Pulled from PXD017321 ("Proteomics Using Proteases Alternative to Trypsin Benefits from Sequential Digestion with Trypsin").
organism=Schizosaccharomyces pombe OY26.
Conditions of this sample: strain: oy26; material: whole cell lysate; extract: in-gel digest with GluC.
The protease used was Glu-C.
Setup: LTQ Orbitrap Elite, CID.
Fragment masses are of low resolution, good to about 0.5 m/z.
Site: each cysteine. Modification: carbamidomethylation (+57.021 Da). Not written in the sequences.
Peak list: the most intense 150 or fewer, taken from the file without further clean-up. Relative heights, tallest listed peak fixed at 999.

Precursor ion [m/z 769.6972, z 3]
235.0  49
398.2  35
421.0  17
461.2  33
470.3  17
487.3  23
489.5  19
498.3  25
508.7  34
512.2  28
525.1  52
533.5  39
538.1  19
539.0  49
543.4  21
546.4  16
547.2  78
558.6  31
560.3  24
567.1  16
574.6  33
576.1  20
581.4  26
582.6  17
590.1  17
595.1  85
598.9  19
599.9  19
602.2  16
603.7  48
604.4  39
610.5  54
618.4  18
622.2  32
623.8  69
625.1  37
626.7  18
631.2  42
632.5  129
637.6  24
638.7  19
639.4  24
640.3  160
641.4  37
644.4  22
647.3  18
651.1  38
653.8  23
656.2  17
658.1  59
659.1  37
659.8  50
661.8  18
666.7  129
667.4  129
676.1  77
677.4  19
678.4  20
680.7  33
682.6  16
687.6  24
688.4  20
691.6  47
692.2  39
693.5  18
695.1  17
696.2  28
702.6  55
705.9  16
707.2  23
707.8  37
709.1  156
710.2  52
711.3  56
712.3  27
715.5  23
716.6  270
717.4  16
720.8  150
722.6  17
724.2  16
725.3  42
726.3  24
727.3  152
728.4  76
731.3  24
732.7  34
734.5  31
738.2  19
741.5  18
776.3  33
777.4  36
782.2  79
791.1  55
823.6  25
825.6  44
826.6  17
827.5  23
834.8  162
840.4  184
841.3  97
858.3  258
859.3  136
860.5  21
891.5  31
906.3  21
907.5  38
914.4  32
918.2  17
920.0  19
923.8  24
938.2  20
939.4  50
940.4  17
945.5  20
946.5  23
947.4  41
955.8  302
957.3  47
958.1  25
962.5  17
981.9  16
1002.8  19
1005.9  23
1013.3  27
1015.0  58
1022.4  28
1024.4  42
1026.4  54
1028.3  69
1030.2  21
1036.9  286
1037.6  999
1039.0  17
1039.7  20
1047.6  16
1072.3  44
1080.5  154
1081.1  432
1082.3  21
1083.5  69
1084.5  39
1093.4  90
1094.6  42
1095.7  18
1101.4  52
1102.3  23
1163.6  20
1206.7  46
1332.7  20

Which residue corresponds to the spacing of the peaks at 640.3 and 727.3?
Taking the difference yields 87.0, in agreement with serine (S), residue mass 87.0.

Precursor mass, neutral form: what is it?
Neutral mass = 3 × (m/z − 1.00728) = 2306.070 Da.

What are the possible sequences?
NFTSRAVMDALGSVMSNKYSE, firm

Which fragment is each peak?
398.2 = y3 +YSE | 640.3 = y5 +NK | 727.3 = y6 +S | 858.3 = y7 +M | 1101.4 = y10 +GSV | 776.3 = b7 | 907.5 = b8 +M | 1022.4 = b9 +D | 1093.4 = b10 +A | 1206.7 = b11 +L | 632.5 = b12^2 +G | 834.8 = b16^2 | 955.8 = b18^2 +NK | 1036.9 = b19^2 +Y | 1080.5 = b20^2 +S | 720.8 = b20^3 | 840.4 = y7-18 | 666.7 = b13-18^2 | 716.6 = b14-18^2 | 595.1 = b11-18^2 or b11-17^2 | 641.4 = y5+i | 728.4 = y6+i | 841.3 = y7-18+i | 859.3 = y7+i | 1102.3 = y10+i

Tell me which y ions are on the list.
y3, y5, y6, y7 and y10.

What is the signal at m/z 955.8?
The peak at m/z 955.8 is assigned to b18^2, which represents the first 18 residues (NFTSRAVMDALGSVMSNK), charge 2+.

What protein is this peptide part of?
Probable serine hydroxymethyltransferase, cytosolic (SPAC24C9.12c, O13972), residues 41 to 61.

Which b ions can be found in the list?
b7, b8, b9, b10, b11, b12, b16, b18, b19 and b20.